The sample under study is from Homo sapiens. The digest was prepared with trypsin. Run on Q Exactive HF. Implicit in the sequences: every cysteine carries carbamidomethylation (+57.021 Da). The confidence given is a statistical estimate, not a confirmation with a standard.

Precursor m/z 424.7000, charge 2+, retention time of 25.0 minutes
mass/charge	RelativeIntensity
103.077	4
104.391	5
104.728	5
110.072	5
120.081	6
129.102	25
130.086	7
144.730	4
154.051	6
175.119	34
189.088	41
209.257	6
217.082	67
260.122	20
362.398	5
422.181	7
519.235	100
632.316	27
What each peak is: 175.12 (y1 +R) | 422.18 (y3 +SC) | 519.24 (y4 +P) | 260.12 (y4 2+) | 632.32 (y5 +L) | 217.08 (b2 +SE) | 189.09 (a2)
Leading candidate: SELPSCR (almost certain, 98%)
PTMs: only the fixed ones | Theoretical neutral mass: 847.3858 Da | Precursor mass error: -0.4 ppm | Share of listed intensity explained: 79% | Cleavages seen: 4 of 6 | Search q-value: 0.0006 | Source protein: Echinoderm microtubule-associated protein-like 2 (EML2, O95834) | Location: 48-54 | Protein's organism: Homo sapiens